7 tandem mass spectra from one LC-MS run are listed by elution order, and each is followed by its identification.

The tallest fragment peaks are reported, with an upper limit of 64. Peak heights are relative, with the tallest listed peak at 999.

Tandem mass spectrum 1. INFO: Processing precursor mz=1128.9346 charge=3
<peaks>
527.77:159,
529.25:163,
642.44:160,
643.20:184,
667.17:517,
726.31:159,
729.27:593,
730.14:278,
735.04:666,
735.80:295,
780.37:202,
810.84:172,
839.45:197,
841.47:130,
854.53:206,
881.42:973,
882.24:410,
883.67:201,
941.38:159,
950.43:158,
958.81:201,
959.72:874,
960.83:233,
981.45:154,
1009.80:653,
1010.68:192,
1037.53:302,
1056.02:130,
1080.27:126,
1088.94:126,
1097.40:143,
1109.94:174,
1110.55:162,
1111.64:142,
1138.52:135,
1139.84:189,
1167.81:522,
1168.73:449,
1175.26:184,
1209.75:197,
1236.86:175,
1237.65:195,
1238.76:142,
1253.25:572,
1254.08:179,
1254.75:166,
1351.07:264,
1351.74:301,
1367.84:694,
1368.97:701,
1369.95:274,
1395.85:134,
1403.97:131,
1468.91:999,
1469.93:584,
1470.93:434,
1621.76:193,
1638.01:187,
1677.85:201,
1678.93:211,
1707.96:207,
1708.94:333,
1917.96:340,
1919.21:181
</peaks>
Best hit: [TMT6plex]-ELGLSPDLLSITPAAGPQDAATGVTLSGSNFR (confident, 99%)
Bond coverage: 17 of 31
Ions assigned:
<peaks>
527.77:159 (n/a),
529.25:163 (b3),
642.44:160 (b4),
643.20:184 (n/a),
667.17:517 (y6),
726.31:159 (n/a),
729.27:593 (b5),
730.14:278 (b5 isotope),
735.04:666 (b12(2+)),
735.80:295 (n/a),
780.37:202 (y7),
810.84:172 (y16(2+)),
839.45:197 (y17(2+)),
841.47:130 (n/a),
854.53:206 (n/a),
881.42:973 (y8),
882.24:410 (y8 isotope),
883.67:201 (n/a),
941.38:159 (b7),
950.43:158 (n/a),
958.81:201 (y20(2+)),
959.72:874 (n/a),
960.83:233 (n/a),
981.45:154 (n/a),
1009.80:653 (y21(2+)),
1010.68:192 (n/a),
1037.53:302 (y10),
1056.02:130 (n/a),
1080.27:126 (n/a),
1088.94:126 (b20(2+)),
1097.40:143 (n/a),
1109.94:174 (y23(2+)),
1110.55:162 (n/a),
1111.64:142 (n/a),
1138.52:135 (y11),
1139.84:189 (n/a),
1167.81:522 (b9),
1168.73:449 (b9 isotope),
1175.26:184 (n/a),
1209.75:197 (y12),
1236.86:175 (n/a),
1237.65:195 (n/a),
1238.76:142 (n/a),
1253.25:572 (n/a),
1254.08:179 (n/a),
1254.75:166 (b10),
1351.07:264 (n/a),
1351.74:301 (n/a),
1367.84:694 (b11),
1368.97:701 (b11 isotope),
1369.95:274 (n/a),
1395.85:134 (y14),
1403.97:131 (n/a),
1468.91:999 (b12),
1469.93:584 (b12 isotope),
1470.93:434 (n/a),
1621.76:193 (n/a),
1638.01:187 (n/a),
1677.85:201 (y17),
1678.93:211 (y17 isotope),
1707.96:207 (b15),
1708.94:333 (n/a),
1917.96:340 (n/a),
1919.21:181 (n/a)
</peaks>

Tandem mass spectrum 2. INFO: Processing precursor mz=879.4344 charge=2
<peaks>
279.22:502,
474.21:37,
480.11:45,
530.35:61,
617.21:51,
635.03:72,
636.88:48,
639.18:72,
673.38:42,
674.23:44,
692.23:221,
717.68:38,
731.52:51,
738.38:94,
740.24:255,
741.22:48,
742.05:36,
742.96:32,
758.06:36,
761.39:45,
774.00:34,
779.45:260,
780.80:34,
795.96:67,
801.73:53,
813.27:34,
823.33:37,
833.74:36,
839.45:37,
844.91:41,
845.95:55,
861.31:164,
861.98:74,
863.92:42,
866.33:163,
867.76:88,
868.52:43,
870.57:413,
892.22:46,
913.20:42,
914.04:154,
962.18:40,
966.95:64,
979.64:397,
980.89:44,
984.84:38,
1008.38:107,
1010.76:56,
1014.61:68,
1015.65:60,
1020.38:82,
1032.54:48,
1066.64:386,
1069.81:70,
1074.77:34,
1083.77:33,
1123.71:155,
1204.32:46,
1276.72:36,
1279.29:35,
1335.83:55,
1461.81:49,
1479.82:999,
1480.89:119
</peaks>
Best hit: [TMT6plex]-FFDVQLSGPDGSPY (confident, 99%)
Bond coverage: 8 of 13
Ions assigned:
<peaks>
279.22:502 (y2),
474.21:37 (n/a),
480.11:45 (n/a),
530.35:61 (n/a),
617.21:51 (y6-18),
635.03:72 (n/a),
636.88:48 (n/a),
639.18:72 (b3),
673.38:42 (n/a),
674.23:44 (y7-18),
692.23:221 (y7),
717.68:38 (n/a),
731.52:51 (n/a),
738.38:94 (b4),
740.24:255 (n/a),
741.22:48 (n/a),
742.05:36 (n/a),
742.96:32 (n/a),
758.06:36 (n/a),
761.39:45 (y8-18),
774.00:34 (n/a),
779.45:260 (y8),
780.80:34 (n/a),
795.96:67 (n/a),
801.73:53 (n/a),
813.27:34 (n/a),
823.33:37 (n/a),
833.74:36 (n/a),
839.45:37 (n/a),
844.91:41 (n/a),
845.95:55 (n/a),
861.31:164 (n/a),
861.98:74 (n/a),
863.92:42 (n/a),
866.33:163 (b5),
867.76:88 (n/a),
868.52:43 (n/a),
870.57:413 (precursor-18(2+)),
892.22:46 (n/a),
913.20:42 (n/a),
914.04:154 (n/a),
962.18:40 (n/a),
966.95:64 (n/a),
979.64:397 (b6),
980.89:44 (n/a),
984.84:38 (n/a),
1008.38:107 (n/a),
1010.76:56 (n/a),
1014.61:68 (n/a),
1015.65:60 (n/a),
1020.38:82 (y10),
1032.54:48 (n/a),
1066.64:386 (b7),
1069.81:70 (n/a),
1074.77:34 (n/a),
1083.77:33 (n/a),
1123.71:155 (b8),
1204.32:46 (n/a),
1276.72:36 (n/a),
1279.29:35 (n/a),
1335.83:55 (b10),
1461.81:49 (b12-18),
1479.82:999 (b12),
1480.89:119 (b12 isotope)
</peaks>

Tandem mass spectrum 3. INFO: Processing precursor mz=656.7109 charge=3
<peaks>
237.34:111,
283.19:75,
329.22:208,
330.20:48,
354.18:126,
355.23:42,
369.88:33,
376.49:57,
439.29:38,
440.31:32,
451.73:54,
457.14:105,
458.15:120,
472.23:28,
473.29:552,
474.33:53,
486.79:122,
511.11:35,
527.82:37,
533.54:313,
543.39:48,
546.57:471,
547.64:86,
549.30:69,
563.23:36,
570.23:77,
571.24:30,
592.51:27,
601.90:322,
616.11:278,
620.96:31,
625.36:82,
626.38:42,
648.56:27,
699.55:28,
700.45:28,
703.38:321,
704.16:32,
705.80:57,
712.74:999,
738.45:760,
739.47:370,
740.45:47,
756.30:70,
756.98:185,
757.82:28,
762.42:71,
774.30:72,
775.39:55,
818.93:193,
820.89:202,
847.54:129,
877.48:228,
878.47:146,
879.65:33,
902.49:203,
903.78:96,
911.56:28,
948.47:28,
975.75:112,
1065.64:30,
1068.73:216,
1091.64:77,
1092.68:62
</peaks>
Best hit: [TMT6plex]-QAPVIPGQAPPLIQYF (probable, 90%)
Bond coverage: 8 of 15
Ions assigned:
<peaks>
237.34:111 (n/a),
283.19:75 (n/a),
329.22:208 (y2),
330.20:48 (n/a),
354.18:126 (n/a),
355.23:42 (n/a),
369.88:33 (n/a),
376.49:57 (n/a),
439.29:38 (n/a),
440.31:32 (n/a),
451.73:54 (n/a),
457.14:105 (y3),
458.15:120 (n/a),
472.23:28 (n/a),
473.29:552 (n/a),
474.33:53 (n/a),
486.79:122 (n/a),
511.11:35 (n/a),
527.82:37 (n/a),
533.54:313 (n/a),
543.39:48 (n/a),
546.57:471 (b9(2+)),
547.64:86 (n/a),
549.30:69 (n/a),
563.23:36 (n/a),
570.23:77 (y4),
571.24:30 (y4 isotope),
592.51:27 (n/a),
601.90:322 (n/a),
616.11:278 (n/a),
620.96:31 (n/a),
625.36:82 (b4),
626.38:42 (b4 isotope),
648.56:27 (n/a),
699.55:28 (n/a),
700.45:28 (n/a),
703.38:321 (n/a),
704.16:32 (n/a),
705.80:57 (n/a),
712.74:999 (n/a),
738.45:760 (b5),
739.47:370 (b5 isotope),
740.45:47 (n/a),
756.30:70 (n/a),
756.98:185 (n/a),
757.82:28 (n/a),
762.42:71 (y6-18),
774.30:72 (n/a),
775.39:55 (n/a),
818.93:193 (n/a),
820.89:202 (b14(2+)),
847.54:129 (n/a),
877.48:228 (y7),
878.47:146 (y7 isotope),
879.65:33 (n/a),
902.49:203 (b15(2+)),
903.78:96 (n/a),
911.56:28 (n/a),
948.47:28 (y8),
975.75:112 (n/a),
1065.64:30 (n/a),
1068.73:216 (n/a),
1091.64:77 (b9),
1092.68:62 (b9 isotope)
</peaks>

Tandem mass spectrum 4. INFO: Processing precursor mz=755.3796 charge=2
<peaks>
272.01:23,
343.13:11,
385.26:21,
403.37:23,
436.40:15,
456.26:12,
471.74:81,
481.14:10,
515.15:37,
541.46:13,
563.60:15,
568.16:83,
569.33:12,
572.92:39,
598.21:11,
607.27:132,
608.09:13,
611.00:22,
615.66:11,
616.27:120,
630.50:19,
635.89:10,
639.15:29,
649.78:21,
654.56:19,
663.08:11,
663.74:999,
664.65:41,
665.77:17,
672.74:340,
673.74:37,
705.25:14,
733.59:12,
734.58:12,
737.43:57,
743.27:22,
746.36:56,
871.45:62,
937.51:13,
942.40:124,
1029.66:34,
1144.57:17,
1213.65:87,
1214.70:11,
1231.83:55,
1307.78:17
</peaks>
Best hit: [TMT6plex]-YSMFLASDSLF (confident, 99%)
Bond coverage: 4 of 10
Ions assigned:
<peaks>
272.01:23 (n/a),
343.13:11 (n/a),
385.26:21 (n/a),
403.37:23 (n/a),
436.40:15 (n/a),
456.26:12 (n/a),
471.74:81 (n/a),
481.14:10 (n/a),
515.15:37 (n/a),
541.46:13 (n/a),
563.60:15 (n/a),
568.16:83 (y5),
569.33:12 (y5 isotope),
572.92:39 (n/a),
598.21:11 (n/a),
607.27:132 (n/a),
608.09:13 (n/a),
611.00:22 (b3),
615.66:11 (n/a),
616.27:120 (n/a),
630.50:19 (n/a),
635.89:10 (n/a),
639.15:29 (y6),
649.78:21 (n/a),
654.56:19 (n/a),
663.08:11 (n/a),
663.74:999 (n/a),
664.65:41 (n/a),
665.77:17 (n/a),
672.74:340 (n/a),
673.74:37 (n/a),
705.25:14 (n/a),
733.59:12 (n/a),
734.58:12 (n/a),
737.43:57 (n/a),
743.27:22 (n/a),
746.36:56 (precursor-18(2+)),
871.45:62 (b5),
937.51:13 (n/a),
942.40:124 (b6),
1029.66:34 (b7),
1144.57:17 (n/a),
1213.65:87 (b9-18),
1214.70:11 (b9-18 isotope),
1231.83:55 (n/a),
1307.78:17 (n/a)
</peaks>

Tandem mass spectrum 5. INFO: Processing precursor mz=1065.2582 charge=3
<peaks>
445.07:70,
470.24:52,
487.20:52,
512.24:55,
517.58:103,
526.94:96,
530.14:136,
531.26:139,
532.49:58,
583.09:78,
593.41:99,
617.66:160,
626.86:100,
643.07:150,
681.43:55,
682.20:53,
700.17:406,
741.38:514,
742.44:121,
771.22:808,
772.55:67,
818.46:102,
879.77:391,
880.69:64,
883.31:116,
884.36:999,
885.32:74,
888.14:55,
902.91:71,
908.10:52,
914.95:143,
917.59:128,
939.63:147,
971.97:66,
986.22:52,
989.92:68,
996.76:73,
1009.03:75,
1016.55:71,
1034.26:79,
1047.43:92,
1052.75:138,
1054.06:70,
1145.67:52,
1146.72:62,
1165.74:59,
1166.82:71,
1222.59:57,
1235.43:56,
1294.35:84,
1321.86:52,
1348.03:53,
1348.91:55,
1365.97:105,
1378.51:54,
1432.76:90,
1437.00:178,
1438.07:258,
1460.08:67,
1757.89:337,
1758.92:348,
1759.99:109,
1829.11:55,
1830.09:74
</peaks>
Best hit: [TMT6plex]-TTVPLPTLLSLAPVEATDEVVHQ[Deamidated]IYTR (probable, 95%)
Bond coverage: 17 of 26
Ions assigned:
<peaks>
445.07:70 (n/a),
470.24:52 (n/a),
487.20:52 (n/a),
512.24:55 (n/a),
517.58:103 (n/a),
526.94:96 (b8(2+)),
530.14:136 (n/a),
531.26:139 (b3),
532.49:58 (n/a),
583.09:78 (n/a),
593.41:99 (n/a),
617.66:160 (n/a),
626.86:100 (b10(2+)),
643.07:150 (n/a),
681.43:55 (y5),
682.20:53 (n/a),
700.17:406 (n/a),
741.38:514 (b5),
742.44:121 (b5 isotope),
771.22:808 (n/a),
772.55:67 (y13-18(2+)),
818.46:102 (y6),
879.77:391 (y15(2+)),
880.69:64 (n/a),
883.31:116 (n/a),
884.36:999 (n/a),
885.32:74 (n/a),
888.14:55 (n/a),
902.91:71 (n/a),
908.10:52 (b16-18(2+)),
914.95:143 (y16(2+)),
917.59:128 (y7),
939.63:147 (b7),
971.97:66 (n/a),
986.22:52 (n/a),
989.92:68 (n/a),
996.76:73 (n/a),
1009.03:75 (n/a),
1016.55:71 (y8),
1034.26:79 (n/a),
1047.43:92 (n/a),
1052.75:138 (b8),
1054.06:70 (n/a),
1145.67:52 (y9),
1146.72:62 (n/a),
1165.74:59 (b9),
1166.82:71 (n/a),
1222.59:57 (n/a),
1235.43:56 (n/a),
1294.35:84 (n/a),
1321.86:52 (b23(2+)),
1348.03:53 (n/a),
1348.91:55 (n/a),
1365.97:105 (b11),
1378.51:54 (b24(2+)),
1432.76:90 (y12),
1437.00:178 (b12),
1438.07:258 (n/a),
1460.08:67 (b25(2+)),
1757.89:337 (y15),
1758.92:348 (y15 isotope),
1759.99:109 (n/a),
1829.11:55 (y16),
1830.09:74 (y16 isotope)
</peaks>

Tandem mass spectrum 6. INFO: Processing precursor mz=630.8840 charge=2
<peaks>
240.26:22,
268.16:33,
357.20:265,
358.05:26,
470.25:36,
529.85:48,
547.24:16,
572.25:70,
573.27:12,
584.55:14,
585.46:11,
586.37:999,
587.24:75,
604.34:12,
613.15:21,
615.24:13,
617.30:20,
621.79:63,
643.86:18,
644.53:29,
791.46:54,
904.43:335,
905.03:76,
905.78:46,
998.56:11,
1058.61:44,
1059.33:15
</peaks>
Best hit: [TMT6plex]-AMLVFLPGIA (probable, 90%)
Bond coverage: 4 of 9
Ions assigned:
<peaks>
240.26:22 (n/a),
268.16:33 (n/a),
357.20:265 (y4),
358.05:26 (y4 isotope),
470.25:36 (y5),
529.85:48 (n/a),
547.24:16 (n/a),
572.25:70 (n/a),
573.27:12 (n/a),
584.55:14 (n/a),
585.46:11 (n/a),
586.37:999 (n/a),
587.24:75 (n/a),
604.34:12 (n/a),
613.15:21 (n/a),
615.24:13 (n/a),
617.30:20 (y6),
621.79:63 (precursor-18(2+)),
643.86:18 (n/a),
644.53:29 (b4),
791.46:54 (b5),
904.43:335 (b6),
905.03:76 (n/a),
905.78:46 (n/a),
998.56:11 (n/a),
1058.61:44 (b8),
1059.33:15 (n/a)
</peaks>

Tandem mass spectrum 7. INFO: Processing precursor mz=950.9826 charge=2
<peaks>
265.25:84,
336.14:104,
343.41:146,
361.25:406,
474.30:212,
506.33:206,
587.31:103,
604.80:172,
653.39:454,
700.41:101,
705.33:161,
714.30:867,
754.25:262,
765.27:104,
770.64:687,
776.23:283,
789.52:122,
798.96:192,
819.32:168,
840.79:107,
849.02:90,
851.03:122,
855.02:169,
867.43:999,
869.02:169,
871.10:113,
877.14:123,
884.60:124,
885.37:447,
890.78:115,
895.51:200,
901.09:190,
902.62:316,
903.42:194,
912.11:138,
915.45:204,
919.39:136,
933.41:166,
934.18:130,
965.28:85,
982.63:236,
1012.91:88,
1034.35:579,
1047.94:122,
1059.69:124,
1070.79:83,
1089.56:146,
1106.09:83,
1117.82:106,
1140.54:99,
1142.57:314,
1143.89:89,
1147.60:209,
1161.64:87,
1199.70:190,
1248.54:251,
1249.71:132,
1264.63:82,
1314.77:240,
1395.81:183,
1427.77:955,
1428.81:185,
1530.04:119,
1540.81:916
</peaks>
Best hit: [TMT6plex]-YLFTLDC[Carbamidomethyl]GDIINDL (confident, 99%)
Bond coverage: 10 of 13
Ions assigned:
<peaks>
265.25:84 (n/a),
336.14:104 (n/a),
343.41:146 (n/a),
361.25:406 (y3),
474.30:212 (y4),
506.33:206 (b2),
587.31:103 (y5),
604.80:172 (n/a),
653.39:454 (b3),
700.41:101 (n/a),
705.33:161 (n/a),
714.30:867 (n/a),
754.25:262 (b4),
765.27:104 (n/a),
770.64:687 (n/a),
776.23:283 (n/a),
789.52:122 (n/a),
798.96:192 (n/a),
819.32:168 (n/a),
840.79:107 (n/a),
849.02:90 (n/a),
851.03:122 (n/a),
855.02:169 (n/a),
867.43:999 (b5),
869.02:169 (n/a),
871.10:113 (n/a),
877.14:123 (n/a),
884.60:124 (n/a),
885.37:447 (n/a),
890.78:115 (n/a),
895.51:200 (n/a),
901.09:190 (n/a),
902.62:316 (n/a),
903.42:194 (n/a),
912.11:138 (n/a),
915.45:204 (n/a),
919.39:136 (y8),
933.41:166 (n/a),
934.18:130 (n/a),
965.28:85 (n/a),
982.63:236 (b6),
1012.91:88 (n/a),
1034.35:579 (y9),
1047.94:122 (n/a),
1059.69:124 (n/a),
1070.79:83 (n/a),
1089.56:146 (n/a),
1106.09:83 (n/a),
1117.82:106 (n/a),
1140.54:99 (n/a),
1142.57:314 (b7),
1143.89:89 (n/a),
1147.60:209 (y10),
1161.64:87 (n/a),
1199.70:190 (b8),
1248.54:251 (y11),
1249.71:132 (y11 isotope),
1264.63:82 (n/a),
1314.77:240 (b9),
1395.81:183 (y12),
1427.77:955 (b10),
1428.81:185 (b10 isotope),
1530.04:119 (n/a),
1540.81:916 (b11)
</peaks>

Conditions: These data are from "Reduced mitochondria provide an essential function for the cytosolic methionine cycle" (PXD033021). Species: Paratrimastix pyriformis. Sample details: material: cells; tmt channels: differential centrifugation subcellular fractions (LOPIT). The protease here was trypsin. Fragmentation by CID; spectra measured on Orbitrap Fusion. Fragments were measured at unit resolution, so match them within 0.5 m/z.